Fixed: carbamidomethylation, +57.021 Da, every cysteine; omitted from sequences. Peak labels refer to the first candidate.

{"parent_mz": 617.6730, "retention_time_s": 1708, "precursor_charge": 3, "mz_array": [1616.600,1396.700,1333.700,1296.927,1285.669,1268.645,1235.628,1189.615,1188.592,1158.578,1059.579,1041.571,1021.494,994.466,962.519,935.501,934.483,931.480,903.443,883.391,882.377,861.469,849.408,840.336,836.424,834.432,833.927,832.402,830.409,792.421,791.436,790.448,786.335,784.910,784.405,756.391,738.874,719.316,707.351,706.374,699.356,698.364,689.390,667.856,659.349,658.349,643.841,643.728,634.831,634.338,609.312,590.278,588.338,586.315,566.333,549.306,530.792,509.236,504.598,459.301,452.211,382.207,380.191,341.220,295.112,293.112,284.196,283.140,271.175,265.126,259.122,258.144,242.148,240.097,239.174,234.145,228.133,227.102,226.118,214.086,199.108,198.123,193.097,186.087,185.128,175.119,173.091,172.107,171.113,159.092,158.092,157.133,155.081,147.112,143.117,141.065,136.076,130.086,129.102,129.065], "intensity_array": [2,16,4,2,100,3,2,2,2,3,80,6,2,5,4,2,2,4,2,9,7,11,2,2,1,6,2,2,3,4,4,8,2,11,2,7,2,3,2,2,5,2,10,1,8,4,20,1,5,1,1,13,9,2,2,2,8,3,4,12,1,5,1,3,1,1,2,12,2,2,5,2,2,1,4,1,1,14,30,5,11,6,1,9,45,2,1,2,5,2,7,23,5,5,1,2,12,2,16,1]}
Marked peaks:
1285.669	y12
1059.579	y10
185.128	b2
226.118	internal PQ
157.133	a2
1396.700	y13-NH3
129.102	y1-H2O
227.102	internal PE
283.140	internal GPQ
459.301	y4
199.108	internal PT
861.469	y8
689.390	y6
588.338	y5
790.448	y7
198.123	internal PQ-CO
1041.571	y10-H2O
171.113	internal AV
155.081	internal GP
382.207	internal VGPQ
147.112	y1
634.831	y12-NH3++
792.421	b8
962.519	y9
1268.645	y12-NH3
341.220	b4
698.364	y13-H2O++
284.196	b3
833.927	y16++
784.405	y15++
566.333	b6
130.086	y1-NH3
549.306	b6-NH3
228.133	internal AVG
634.338	y12-H2O++
452.211	internal PQPE
143.117	internal AV-CO
173.091	internal TA
380.191	internal GPQP
Best hit: LAVGPQPEPTATTEGVRK, probability 99%
Formula: C80H135N23O27; Monoisotopic mass: 1849.9898 Da; Precursor error: +4.0 ppm; Intensity explained: 67%; Bond coverage: 12 of 17; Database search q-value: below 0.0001; From protein: Uncharacterized protein (SMACR_03187, A0A8S9A2G1); Protein positions: 35-52; Taxon: Sordaria macrospora; Neutral mass: 1849.997 Da; Stretches of unproven order: L1-A2, P5-Q6, P7-E8, G15-R17

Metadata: The biological material was derived from Sordaria macrospora. Conditions of this sample: strain: R19027 (wild type); genotype: wild type; genome: PRJNA391581; material: mycelium; time: 7 days; medium: BMM liquid medium; method: trypsin digestion, pH 8. The protease used was trypsin.